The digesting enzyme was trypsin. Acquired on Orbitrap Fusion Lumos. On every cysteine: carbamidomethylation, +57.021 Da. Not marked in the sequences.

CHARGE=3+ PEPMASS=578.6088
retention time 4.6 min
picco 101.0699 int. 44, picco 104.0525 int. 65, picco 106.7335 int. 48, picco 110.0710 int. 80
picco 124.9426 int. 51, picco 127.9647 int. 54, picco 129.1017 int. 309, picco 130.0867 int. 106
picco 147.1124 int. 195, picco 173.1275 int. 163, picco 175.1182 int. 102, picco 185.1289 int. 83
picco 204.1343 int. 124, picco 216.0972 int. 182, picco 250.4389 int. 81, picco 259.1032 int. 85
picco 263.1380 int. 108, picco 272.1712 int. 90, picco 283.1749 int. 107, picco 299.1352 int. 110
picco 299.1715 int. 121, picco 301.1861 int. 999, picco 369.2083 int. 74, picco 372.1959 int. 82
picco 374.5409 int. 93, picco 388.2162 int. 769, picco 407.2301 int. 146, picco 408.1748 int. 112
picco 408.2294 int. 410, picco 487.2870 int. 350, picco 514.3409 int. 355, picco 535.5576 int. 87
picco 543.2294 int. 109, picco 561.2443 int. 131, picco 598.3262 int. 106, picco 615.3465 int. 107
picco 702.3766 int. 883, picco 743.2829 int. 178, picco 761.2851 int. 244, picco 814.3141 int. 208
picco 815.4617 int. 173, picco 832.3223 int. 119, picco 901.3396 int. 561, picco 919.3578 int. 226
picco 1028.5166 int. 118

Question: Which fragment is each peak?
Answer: 147.1124 = y1, 204.1343 = y2, 301.1861 = y3, 388.2162 = y4, 487.2870 = y5, 615.3465 = y6, 702.3766 = y7, 815.4617 = y8, 408.2294 = y8++, 761.2851 = b8, 832.3223 = b9, 919.3578 = b10, 129.1017 = y1-H2O, 130.0867 = y1-NH3, 283.1749 = y3-H2O, 299.1715 = y6-H2O++, 743.2829 = b8-H2O, 814.3141 = b9-H2O, 901.3396 = b10-H2O, 216.0972 = internal SQ, 101.0699 = imm(Q), 104.0525 = imm(M), 110.0710 = imm(H)

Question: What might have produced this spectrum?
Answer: MSHSSSGSASLSQVSPGK - 0.99

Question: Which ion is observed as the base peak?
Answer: The ion y3 accounts for m/z 301.1861: the last 3 residues (PGK), charge 1+.

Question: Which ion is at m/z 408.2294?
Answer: m/z 408.2294 corresponds to y8++, i.e. the last 8 residues (LSQVSPGK), charge 2+.

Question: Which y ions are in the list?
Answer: y1, y2, y3, y4, y5, y6, y7 and y8.

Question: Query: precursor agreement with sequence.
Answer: The calculated m/z is 578.6089, so the error is -0.3 ppm.